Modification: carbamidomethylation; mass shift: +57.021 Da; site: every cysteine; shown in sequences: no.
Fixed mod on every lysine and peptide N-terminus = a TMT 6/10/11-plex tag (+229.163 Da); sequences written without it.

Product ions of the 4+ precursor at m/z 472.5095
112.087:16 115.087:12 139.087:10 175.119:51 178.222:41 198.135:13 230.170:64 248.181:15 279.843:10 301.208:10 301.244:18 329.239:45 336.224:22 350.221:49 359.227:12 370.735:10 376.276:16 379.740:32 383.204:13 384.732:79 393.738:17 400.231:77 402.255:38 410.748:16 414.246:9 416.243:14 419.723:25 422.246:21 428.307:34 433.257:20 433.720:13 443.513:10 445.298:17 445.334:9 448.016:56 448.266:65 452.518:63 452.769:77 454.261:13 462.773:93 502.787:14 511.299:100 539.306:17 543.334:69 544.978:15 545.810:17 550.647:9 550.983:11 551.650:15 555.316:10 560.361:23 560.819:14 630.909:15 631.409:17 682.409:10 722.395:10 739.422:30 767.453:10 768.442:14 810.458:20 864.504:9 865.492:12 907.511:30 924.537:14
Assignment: VVDRS(ph)PPASLRPQR (high)
PTMs: phosphorylation on S5; Share of listed intensity explained: 61%; Backbone bonds with an ion: 9 of 13; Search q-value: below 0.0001; Neutral mass: 1886.009 Da
What each peak is:
112.087 Imm-R-NH3
175.119 y1
230.170 intact tag
301.244 a1
329.239 b1
350.221 b4++
383.204 y3-NH3
384.732 b5-H3PO4++
400.231 y3
414.246 y7++
428.307 b2
433.257 b6-H3PO4++
433.720 b5++
448.016 parent-H3PO4++++
448.266 parent-H3PO4++++ M+1
454.261 y8-NH3++
462.773 y8++
502.787 y9-NH3++
511.299 y9++
539.306 y4-NH3
543.334 b3
545.810 y10-H3PO4++
560.819 b9-H3PO4++
682.409 b4-NH3
739.422 y6-NH3
810.458 y7-NH3
907.511 y8-NH3
924.537 y8

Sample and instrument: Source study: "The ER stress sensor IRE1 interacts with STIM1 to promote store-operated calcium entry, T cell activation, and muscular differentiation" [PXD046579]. The sample under study is from Mus musculus. Recorded for this sample: strain: mouse embryonic fibroblasts; material: cells; medium: 25 mM glucose medium; extract: Fe-NTA phosphopeptide enrichment; mixed genotypes: IRE1 knockout and IRE1 knockout with IRE1-HA re-expression. Proteins were cut into peptides with trypsin. The measurements used Orbitrap Fusion Lumos as the mass spectrometer and HCD for fragmentation.